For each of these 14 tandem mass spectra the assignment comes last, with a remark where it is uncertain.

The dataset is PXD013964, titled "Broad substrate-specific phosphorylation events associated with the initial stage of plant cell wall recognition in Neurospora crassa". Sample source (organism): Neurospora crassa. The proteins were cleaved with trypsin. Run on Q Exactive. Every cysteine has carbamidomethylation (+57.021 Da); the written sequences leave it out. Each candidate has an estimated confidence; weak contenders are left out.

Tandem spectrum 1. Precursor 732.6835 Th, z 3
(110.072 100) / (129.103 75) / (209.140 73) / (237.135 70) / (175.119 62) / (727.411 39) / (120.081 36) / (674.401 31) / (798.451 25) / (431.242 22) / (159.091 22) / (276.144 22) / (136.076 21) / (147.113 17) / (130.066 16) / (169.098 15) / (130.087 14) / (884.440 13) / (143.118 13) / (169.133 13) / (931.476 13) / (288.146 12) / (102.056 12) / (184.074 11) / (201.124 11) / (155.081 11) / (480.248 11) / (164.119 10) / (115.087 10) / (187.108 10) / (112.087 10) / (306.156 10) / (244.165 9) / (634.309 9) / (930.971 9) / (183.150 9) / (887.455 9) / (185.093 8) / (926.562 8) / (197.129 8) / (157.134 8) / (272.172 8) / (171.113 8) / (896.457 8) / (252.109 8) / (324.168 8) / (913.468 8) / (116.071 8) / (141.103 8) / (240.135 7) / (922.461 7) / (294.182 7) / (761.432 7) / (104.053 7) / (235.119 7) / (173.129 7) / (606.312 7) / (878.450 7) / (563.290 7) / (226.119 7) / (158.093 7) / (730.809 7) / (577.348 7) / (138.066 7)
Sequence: HVSPAGTGNGSS(ph)HKAPAAVVDR at M+1
Certainty: 20%
Competing matches: HVSPAGTGNGS(ph)SHKAPAAVVDR at M+1, 15%; HVS(ph)PAGTGNGSSHKAPAAVVDR at M+1, 10%; HVSPAGT(ph)GNGSSHKAPAAVVDR at M+1, 10%
Ion assignments, taking the likeliest candidate:
110.072 imm H
209.140 a2
237.135 b2
175.119 y1
727.411 y7
798.451 y8
931.476 y20-H3PO4^2+ isotope
112.087 imm R-NH3
306.156 b3-H2O
930.971 y20-H3PO4^2+
887.455 y19-H3PO4^2+
324.168 b3
240.135 APA internal
226.119 PAG internal
158.093 y1-NH3

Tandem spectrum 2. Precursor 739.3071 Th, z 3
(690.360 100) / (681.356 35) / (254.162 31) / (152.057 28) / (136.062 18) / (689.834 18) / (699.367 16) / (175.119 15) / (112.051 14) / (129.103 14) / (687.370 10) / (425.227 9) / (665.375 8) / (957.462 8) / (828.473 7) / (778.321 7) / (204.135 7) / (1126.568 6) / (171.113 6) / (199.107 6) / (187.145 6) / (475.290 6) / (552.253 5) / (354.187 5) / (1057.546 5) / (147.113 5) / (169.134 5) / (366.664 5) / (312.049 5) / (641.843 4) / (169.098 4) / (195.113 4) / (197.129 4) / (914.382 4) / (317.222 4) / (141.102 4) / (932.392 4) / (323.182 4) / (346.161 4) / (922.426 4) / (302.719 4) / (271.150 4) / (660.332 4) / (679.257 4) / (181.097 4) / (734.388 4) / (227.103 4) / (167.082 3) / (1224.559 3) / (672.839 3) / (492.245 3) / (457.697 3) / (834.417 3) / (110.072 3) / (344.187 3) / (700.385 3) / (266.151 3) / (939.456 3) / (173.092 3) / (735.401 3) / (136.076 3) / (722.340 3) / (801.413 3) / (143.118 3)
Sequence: RNT(ph)AS(ph)SVATLS(ph)SNPDGTLGK
Certainty: 20%
Competing matches: RNT(ph)ASS(ph)VATLS(ph)SNPDGTLGK, 15%; RNT(ph)AS(ph)SVATLSS(ph)NPDGTLGK, 10%; RNT(ph)ASS(ph)VATLSS(ph)NPDGTLGK, 10%
Ion assignments, taking the likeliest candidate:
129.103 y1-H2O
687.370 y7
425.227 b4-H3PO4
957.462 y10-H3PO4
778.321 b7-H3PO4
204.135 y2
475.290 y5
354.187 b3-H3PO4
147.113 y1
317.222 y3
271.150 b2
679.257 b6-H3PO4
344.187 y7^2+
801.413 y8

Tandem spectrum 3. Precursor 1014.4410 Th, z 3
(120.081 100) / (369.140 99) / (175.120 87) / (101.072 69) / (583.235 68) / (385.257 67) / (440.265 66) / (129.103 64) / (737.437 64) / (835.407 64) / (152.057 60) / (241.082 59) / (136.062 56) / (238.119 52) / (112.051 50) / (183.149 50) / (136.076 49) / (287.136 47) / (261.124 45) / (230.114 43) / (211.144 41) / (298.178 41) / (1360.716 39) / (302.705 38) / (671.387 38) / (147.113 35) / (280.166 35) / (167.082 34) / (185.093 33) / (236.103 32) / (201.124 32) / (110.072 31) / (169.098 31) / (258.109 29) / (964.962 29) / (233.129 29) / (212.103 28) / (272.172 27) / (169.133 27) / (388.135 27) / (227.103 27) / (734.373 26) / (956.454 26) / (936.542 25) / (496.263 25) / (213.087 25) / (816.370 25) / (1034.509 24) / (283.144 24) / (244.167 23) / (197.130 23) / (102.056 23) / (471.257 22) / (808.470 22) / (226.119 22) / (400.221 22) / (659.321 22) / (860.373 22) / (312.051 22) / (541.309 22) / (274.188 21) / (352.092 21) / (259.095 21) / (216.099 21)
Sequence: ASQLASS(ph)PLFYEPSS(ph)PANGAAPVSS(ph)PLR
Certainty: 25%
Competing matches: ASQLASS(ph)PLFYEPS(ph)SPANGAAPVSS(ph)PLR, 15%; ASQLASSPLFYEPS(ph)S(ph)PANGAAPVSS(ph)PLR, 10%; ASQLASS(ph)PLFYEPSS(ph)PANGAAPVS(ph)SPLR, 5%
Ion assignments, taking the likeliest candidate:
120.081 imm F
175.120 y1
101.072 imm Q
385.257 y3
737.437 y7-H3PO4
835.407 y7
136.076 imm Y
287.136 b3
1034.509 y10
102.056 imm E
471.257 b5
808.470 y8-H3PO4
400.221 b4
541.309 y5-H3PO4
352.092 SS(ph)P internal

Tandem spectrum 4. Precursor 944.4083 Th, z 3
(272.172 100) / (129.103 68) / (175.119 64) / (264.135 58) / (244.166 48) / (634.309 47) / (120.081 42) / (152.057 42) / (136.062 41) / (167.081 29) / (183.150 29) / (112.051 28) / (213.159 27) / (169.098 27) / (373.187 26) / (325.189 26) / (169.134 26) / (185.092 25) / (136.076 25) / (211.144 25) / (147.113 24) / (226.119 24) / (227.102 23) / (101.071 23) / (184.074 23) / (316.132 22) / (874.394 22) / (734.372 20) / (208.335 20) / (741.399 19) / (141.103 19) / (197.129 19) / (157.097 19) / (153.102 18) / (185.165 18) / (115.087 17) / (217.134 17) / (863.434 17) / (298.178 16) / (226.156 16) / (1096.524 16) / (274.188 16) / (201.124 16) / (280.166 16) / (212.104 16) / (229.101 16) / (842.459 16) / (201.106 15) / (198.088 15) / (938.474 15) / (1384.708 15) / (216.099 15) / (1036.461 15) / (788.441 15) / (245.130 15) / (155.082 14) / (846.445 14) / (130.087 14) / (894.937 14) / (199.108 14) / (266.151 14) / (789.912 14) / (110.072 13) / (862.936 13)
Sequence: none found

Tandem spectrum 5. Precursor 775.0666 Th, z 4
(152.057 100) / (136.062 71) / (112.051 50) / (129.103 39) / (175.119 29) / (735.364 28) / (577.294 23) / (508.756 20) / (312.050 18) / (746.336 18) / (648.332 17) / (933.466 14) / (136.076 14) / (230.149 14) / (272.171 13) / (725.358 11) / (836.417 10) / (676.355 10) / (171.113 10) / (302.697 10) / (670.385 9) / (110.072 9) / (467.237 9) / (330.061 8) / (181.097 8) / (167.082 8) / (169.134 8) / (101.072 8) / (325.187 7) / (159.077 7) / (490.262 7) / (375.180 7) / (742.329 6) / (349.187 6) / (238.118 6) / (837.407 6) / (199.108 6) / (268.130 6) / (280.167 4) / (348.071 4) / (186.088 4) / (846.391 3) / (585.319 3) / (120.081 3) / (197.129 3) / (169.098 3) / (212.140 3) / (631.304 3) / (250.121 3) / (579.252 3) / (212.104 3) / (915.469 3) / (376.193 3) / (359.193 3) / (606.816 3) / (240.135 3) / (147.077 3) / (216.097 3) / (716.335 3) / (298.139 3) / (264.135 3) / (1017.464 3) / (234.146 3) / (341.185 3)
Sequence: TKEGNTDPSSTS(ph)HPT(ph)SPVT(ph)PTSASSLDR
Certainty: 45%
Competing matches: TKEGNTDPSST(ph)S(ph)HPTSPVT(ph)PTSASSLDR, 30%; TKEGNTDPSST(ph)SHPT(ph)SPVT(ph)PTSASSLDR, 20%
Ion assignments, taking the likeliest candidate:
175.119 y1
735.364 y7
577.294 y5
508.756 y10-H3PO4^2+
746.336 b7
648.332 y6
933.466 y9
230.149 b2
836.417 y8
110.072 imm H
467.237 y9^2+
490.262 y4
212.140 b2-H2O
631.304 b6
359.193 b3
606.816 y12-H3PO4^2+
341.185 b3-H2O

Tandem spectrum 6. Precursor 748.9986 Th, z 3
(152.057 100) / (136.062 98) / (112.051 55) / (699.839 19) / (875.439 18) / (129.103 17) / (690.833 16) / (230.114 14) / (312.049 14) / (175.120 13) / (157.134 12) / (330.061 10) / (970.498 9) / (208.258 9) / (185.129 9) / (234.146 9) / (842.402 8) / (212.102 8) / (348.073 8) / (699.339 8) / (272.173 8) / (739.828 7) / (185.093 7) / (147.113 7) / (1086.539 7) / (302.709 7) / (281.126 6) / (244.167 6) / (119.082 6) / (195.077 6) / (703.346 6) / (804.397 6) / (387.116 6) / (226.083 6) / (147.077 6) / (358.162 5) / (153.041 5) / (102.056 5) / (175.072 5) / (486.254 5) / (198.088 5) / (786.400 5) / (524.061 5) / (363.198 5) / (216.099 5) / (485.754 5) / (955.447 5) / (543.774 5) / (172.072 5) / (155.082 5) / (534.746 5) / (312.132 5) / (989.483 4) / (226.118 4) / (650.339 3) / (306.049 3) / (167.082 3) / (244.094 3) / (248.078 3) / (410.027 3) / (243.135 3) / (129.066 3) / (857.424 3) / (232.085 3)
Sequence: SSEERPPTATTNATTMSAS(ph)PK at M+1
Certainty: 55%
Competing matches: SSEERPPTATTNATTMS(ph)ASPK at M+1, 20%; SSEERPPTATTNATT(ph)MSASPK at M+1, 15%
Ion assignments, taking the likeliest candidate:
875.439 y9-H3PO4
129.103 y1-H2O
147.113 y1
244.167 y2
703.346 y7-H3PO4
804.397 y8-H3PO4
147.077 a2
102.056 imm E
175.072 b2
955.447 b9
989.483 y10-H3PO4
857.424 y17-H3PO4^2+

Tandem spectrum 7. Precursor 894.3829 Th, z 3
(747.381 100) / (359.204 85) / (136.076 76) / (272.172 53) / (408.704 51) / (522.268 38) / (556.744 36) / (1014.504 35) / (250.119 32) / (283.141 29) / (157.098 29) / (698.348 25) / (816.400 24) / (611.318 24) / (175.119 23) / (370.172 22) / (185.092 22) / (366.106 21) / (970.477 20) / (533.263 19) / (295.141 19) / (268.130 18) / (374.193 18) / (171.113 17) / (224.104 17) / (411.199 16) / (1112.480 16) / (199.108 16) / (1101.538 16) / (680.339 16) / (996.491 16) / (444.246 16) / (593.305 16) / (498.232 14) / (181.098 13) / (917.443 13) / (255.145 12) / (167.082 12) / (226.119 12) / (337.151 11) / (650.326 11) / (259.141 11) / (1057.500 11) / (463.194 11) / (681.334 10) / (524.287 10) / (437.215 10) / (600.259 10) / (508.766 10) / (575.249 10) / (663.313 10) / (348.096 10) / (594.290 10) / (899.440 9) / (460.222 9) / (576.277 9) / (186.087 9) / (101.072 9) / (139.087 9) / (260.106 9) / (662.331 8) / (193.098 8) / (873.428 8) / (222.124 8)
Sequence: SPGQQLSPTS(ph)PTGYSPTS(ph)PQYSPR at M+1
Certainty: 65%
Competing matches: SPGQQLSPT(ph)SPTGYSPTS(ph)PQYSPR at M+1, 10%; SPGQQLSPTSPT(ph)GYSPTS(ph)PQYSPR at M+1, 10%
Ion assignments, taking the likeliest candidate:
747.381 y6
359.204 y3
136.076 imm Y
272.172 y2
408.704 y7-H3PO4^2+
522.268 y4
556.744 y9^2+
1014.504 y9-H3PO4
283.141 PGQ internal
157.098 a2
698.348 b7
816.400 y7-H3PO4
611.318 b6
175.119 y1
370.172 b4
185.092 b2
366.106 PTS(ph) internal
374.193 y6^2+
171.113 PT-CO internal
224.104 b3-H2O
411.199 PGQQ internal
1112.480 y9
199.108 PT internal
1101.538 y10-H3PO4
680.339 b7-H2O
593.305 b6-H2O
498.232 b5
181.098 PT-H2O internal
917.443 y8-H3PO4
255.145 y2-NH3
167.082 b2-H2O
226.119 PQ internal
650.326 y5
524.287 PGQQL internal
600.259 y10^2+
348.096 PTS(ph)-H2O internal
594.290 b6-NH3
186.087 GQ internal
101.072 imm Q

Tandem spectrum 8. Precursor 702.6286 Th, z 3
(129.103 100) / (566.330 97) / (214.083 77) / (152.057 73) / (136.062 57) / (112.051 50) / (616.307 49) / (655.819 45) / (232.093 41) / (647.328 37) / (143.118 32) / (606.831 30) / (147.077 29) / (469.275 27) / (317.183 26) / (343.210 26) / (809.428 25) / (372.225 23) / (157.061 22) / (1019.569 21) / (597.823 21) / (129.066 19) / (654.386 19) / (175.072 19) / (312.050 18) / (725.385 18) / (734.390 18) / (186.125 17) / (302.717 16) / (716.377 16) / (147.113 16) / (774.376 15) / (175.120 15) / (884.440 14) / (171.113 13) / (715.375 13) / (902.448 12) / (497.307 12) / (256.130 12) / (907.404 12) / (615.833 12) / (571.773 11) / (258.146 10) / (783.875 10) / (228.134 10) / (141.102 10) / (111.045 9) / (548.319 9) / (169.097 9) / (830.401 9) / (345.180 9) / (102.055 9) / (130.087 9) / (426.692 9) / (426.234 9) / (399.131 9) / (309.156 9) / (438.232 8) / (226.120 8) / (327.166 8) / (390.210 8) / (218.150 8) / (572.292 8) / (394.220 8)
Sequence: SSGLSS(ph)VPASRPS(ph)S(ph)PPPGAK
Certainty: 45%
Competing matches: SSGLSS(ph)VPAS(ph)RPSS(ph)PPPGAK, 30%; SSGLS(ph)SVPASRPS(ph)S(ph)PPPGAK, 10%; SSGLSS(ph)VPAS(ph)RPS(ph)SPPPGAK, 5%
Ion assignments, taking the likeliest candidate:
129.103 y1-H2O
566.330 y6
214.083 b3-H2O
655.819 y13-H3PO4^2+
232.093 b3
147.077 a2
469.275 y5
317.183 a4
372.225 y4
157.061 b2-H2O
175.072 b2
147.113 y1
256.130 PAS internal
571.773 y11-H3PO4^2+
258.146 y3-NH3
345.180 b4
130.087 y1-NH3
226.120 PGA internal
327.166 b4-H2O
218.150 y2

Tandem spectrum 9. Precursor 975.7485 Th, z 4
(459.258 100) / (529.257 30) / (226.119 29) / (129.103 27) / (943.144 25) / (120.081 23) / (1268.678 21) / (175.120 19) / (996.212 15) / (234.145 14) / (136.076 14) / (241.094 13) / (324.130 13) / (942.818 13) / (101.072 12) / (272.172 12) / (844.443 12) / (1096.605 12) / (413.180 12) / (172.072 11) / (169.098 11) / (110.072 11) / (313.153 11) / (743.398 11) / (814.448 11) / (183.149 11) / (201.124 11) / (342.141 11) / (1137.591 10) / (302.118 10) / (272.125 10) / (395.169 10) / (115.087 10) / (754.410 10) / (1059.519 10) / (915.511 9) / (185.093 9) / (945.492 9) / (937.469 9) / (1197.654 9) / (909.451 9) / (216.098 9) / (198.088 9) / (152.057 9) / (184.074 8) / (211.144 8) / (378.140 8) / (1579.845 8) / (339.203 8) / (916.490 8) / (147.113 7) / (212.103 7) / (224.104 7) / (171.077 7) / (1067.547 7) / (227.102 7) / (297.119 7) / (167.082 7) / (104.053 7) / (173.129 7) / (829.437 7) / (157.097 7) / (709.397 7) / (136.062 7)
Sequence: GNSTASTT(ph)LPIQQRPATATTNKPN(deam)GITPAVAEAVPQSK at M+1
Certainty: 15%
Competing matches: GNS(ph)TASTTLPIQQRPATATTNKPNGITPAVAEAVPQSK at M+2, 10%; GNSTASTT(ph)LPIQQRPATATTNKPNGITPAVAEAVPQSK at M+2, 5%
Ion assignments, taking the likeliest candidate:
459.258 y4
129.103 y1-H2O
996.212 y29^3+
234.145 y2
241.094 b3-H2O
101.072 imm Q
1096.605 y11
413.180 b5-H2O
172.072 b2
313.153 PQS internal
342.141 b4-H2O
272.125 AEA internal
1197.654 y12
1579.845 y16
339.203 PIQ internal
147.113 y1
829.437 y8

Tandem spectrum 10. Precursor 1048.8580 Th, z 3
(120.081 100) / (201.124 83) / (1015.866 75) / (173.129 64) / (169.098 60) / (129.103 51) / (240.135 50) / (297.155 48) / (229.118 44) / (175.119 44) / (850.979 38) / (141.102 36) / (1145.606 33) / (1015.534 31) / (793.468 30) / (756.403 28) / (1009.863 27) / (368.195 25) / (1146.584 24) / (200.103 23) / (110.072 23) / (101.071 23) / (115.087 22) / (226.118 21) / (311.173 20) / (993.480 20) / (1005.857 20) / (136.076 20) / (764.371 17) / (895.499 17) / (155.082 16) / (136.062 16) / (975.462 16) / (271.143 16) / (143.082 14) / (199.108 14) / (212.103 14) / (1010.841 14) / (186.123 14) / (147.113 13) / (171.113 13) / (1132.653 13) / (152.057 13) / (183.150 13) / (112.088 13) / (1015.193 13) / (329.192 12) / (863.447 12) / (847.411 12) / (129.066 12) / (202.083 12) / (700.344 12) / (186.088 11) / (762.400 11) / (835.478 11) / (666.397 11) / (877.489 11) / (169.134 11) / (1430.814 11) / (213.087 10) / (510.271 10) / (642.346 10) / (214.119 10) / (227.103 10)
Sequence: KSS(ph)RVTDFPTEDDRPSLPVTPAPIQGPR at M+1
Certainty: 45%
Competing matches: KS(ph)SRVTDFPTEDDRPSLPVTPAPIQGPR at M+1, 30%; KSSRVT(ph)DFPTEDDRPSLPVTPAPIQGPR at M+1, 15%
Ion assignments, taking the likeliest candidate:
120.081 imm F
1015.866 precursor-H3PO4^3+
175.119 y1
850.979 y16^2+
1145.606 y21^2+
793.468 y15^2+
756.403 b7-H3PO4
101.071 imm Q
143.082 b3-H3PO4^2+
199.108 b2-NH3
1132.653 y11
112.088 imm R-NH3
329.192 y3
835.478 y8

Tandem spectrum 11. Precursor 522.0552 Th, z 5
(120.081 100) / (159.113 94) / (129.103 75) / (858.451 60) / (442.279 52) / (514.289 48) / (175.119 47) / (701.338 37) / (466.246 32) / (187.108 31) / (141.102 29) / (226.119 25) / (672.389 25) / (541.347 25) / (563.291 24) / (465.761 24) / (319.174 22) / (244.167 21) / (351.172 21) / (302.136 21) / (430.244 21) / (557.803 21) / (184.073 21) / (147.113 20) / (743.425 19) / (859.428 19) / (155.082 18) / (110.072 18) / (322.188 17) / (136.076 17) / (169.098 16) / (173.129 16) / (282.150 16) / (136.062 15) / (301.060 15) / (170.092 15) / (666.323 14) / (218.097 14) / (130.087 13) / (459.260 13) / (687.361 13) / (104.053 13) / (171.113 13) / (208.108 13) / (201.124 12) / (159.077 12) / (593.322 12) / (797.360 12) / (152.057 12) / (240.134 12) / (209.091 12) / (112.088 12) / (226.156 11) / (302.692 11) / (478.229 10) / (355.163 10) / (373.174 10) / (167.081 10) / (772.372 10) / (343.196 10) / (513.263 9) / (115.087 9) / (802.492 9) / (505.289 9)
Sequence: KTS(ph)ISANTSNFSTASPATASRPATR at M+2
Certainty: 25%
Competing matches: KTSIS(ph)ANTSNFSTASPATASRPATR at M+2, 20%; KTSISANT(ph)SNFSTASPATASRPATR at M+2, 15%; KTSISANTS(ph)NFSTASPATASRPATR at M+2, 15%
Ion assignments, taking the likeliest candidate:
120.081 imm F
514.289 y10^2+
175.119 y1
465.761 y9^2+
430.244 y8^2+
557.803 y11^2+
687.361 y14^2+
593.322 y12^2+
112.088 imm R-NH3
343.196 y10^3+
505.289 y10-H2O^2+

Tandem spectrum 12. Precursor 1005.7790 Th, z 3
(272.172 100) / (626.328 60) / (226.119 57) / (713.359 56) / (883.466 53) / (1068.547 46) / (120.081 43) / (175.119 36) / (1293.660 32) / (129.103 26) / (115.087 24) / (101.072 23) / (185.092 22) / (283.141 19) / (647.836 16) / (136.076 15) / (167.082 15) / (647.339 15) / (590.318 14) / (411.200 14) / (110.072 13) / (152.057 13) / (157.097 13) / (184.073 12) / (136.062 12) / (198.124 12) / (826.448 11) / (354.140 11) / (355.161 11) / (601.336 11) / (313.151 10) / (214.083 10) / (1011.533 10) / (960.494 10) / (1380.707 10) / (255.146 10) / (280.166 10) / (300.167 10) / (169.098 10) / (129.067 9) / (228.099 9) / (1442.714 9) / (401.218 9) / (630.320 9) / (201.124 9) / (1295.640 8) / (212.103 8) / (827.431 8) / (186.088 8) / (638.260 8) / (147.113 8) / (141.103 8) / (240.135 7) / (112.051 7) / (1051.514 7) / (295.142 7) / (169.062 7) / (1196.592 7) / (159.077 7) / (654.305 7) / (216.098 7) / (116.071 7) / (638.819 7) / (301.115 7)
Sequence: SGSSANM(ox)YAHS(ph)PSLFSPQGQGLSPQEPR at M+2
Certainty: 55%
Competing matches: SGSS(ph)ANM(ox)YAHSPSLFSPQGQGLSPQEPR at M+2, 10%; SGS(ph)SANM(ox)YAHSPSLFSPQGQGLSPQEPR at M+2, 10%; SGSSANM(ox)YAHSPS(ph)LFSPQGQGLSPQEPR at M+2, 10%
Ion assignments, taking the likeliest candidate:
272.172 y2
626.328 y5
226.119 PQ internal
713.359 y6
883.466 y8
1068.547 y10
120.081 imm F
175.119 y1
1293.660 y12
101.072 imm Q
185.092 PS internal
283.141 PQG internal
647.836 y12^2+ isotope
136.076 imm Y
167.082 PS-H2O internal
647.339 y12^2+
411.200 PQGQ internal
110.072 imm H
157.097 PS-CO internal
198.124 PQ-CO internal
826.448 y7
355.161 PQE internal
313.151 SPQ internal
214.083 b3-H2O
1011.533 y9
1380.707 y13
255.146 y2-NH3
401.218 y3
201.124 SL internal
186.088 AN internal
638.260 b13-H3PO4^2+
1051.514 y10-NH3
295.142 SPQ-H2O internal
1196.592 y11
159.077 SA internal
638.819 y12-NH3^2+
301.115 b4-H2O

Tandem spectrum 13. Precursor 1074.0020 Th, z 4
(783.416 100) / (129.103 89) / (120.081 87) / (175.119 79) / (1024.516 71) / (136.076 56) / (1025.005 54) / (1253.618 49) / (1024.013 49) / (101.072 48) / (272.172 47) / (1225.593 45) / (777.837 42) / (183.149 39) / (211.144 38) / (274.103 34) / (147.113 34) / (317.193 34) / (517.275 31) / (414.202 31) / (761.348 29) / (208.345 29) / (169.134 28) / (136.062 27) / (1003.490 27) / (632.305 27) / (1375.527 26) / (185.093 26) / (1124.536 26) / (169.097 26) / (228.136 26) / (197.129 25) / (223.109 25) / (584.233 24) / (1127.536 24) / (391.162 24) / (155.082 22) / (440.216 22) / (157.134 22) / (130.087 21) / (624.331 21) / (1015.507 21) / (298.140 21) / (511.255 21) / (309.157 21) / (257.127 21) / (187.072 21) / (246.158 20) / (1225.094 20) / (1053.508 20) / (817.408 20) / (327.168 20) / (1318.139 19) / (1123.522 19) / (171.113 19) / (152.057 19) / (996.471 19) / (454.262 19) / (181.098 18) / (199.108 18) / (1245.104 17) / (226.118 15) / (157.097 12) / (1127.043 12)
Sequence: ADSYQGSPTQSPIVQQGPVFTQNES(ph)SGSVGRHTPTQNAPR at M+2
Certainty: 35%
Competing matches: ADSYQGSPTQSPIVQQGPVFTQNESS(ph)GSVGRHTPTQNAPR at M+2, 20%; ADSYQGSPTQSPIVQQGPVFTQNESSGSVGRHT(ph)PTQNAPR at M+2, 15%; ADSYQGSPTQSPIVQQGPVFTQNESSGS(ph)VGRHTPTQNAPR at M+2, 10%
Ion assignments, taking the likeliest candidate:
783.416 y7
120.081 imm F
175.119 y1
136.076 imm Y
1253.618 y24-H3PO4^2+
101.072 imm Q
272.172 y2
1225.593 y23-H3PO4^2+ isotope
274.103 b3
414.202 SPTQ internal
1127.536 y21-H3PO4^2+ isotope
624.331 PTQSPI internal
511.255 y9^2+
309.157 PTQ-H2O internal
187.072 b2
1225.094 y23-H3PO4^2+
1053.508 y20-H3PO4^2+
817.408 y16-H3PO4^2+
327.168 PTQ internal
1127.043 y21-H3PO4^2+

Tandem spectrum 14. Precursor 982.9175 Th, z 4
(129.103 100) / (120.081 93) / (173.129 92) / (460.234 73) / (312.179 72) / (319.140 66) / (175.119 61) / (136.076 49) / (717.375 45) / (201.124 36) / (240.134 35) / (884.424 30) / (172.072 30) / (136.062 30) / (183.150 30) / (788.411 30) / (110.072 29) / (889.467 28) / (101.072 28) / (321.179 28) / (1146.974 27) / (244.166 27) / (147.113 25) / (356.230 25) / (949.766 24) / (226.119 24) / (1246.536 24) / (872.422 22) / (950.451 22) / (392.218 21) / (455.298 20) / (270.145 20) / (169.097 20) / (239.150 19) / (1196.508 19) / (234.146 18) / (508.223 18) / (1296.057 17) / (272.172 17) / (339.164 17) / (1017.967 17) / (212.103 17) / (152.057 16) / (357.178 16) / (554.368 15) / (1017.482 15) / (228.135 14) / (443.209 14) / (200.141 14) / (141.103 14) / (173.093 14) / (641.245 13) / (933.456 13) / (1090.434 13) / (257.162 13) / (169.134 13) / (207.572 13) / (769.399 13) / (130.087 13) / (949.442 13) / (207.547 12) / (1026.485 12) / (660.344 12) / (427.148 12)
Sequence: SIS(ph)SLGNAHQPNFDDEDAAS(ph)VSGHNNGGVTAGSIPGMR at M+2
Certainty: 20%
Competing matches: SIS(ph)SLGNAHQPNFDDEDAASVS(ph)GHNNGGVTAGSIPGMR at M+2, 15%; SISS(ph)LGNAHQPNFDDEDAAS(ph)VSGHNNGGVTAGSIPGMR at M+2, 10%; SISS(ph)LGNAHQPNFDDEDAASVS(ph)GHNNGGVTAGSIPGMR at M+2, 5%
Ion assignments, taking the likeliest candidate:
120.081 imm F
173.129 a2
460.234 y4
175.119 y1
717.375 y7
201.124 b2
788.411 y8
110.072 imm H
889.467 y9
101.072 imm Q
872.422 y9-NH3
270.145 b3-H3PO4
357.178 b4-H3PO4
443.209 y4-NH3
660.344 y6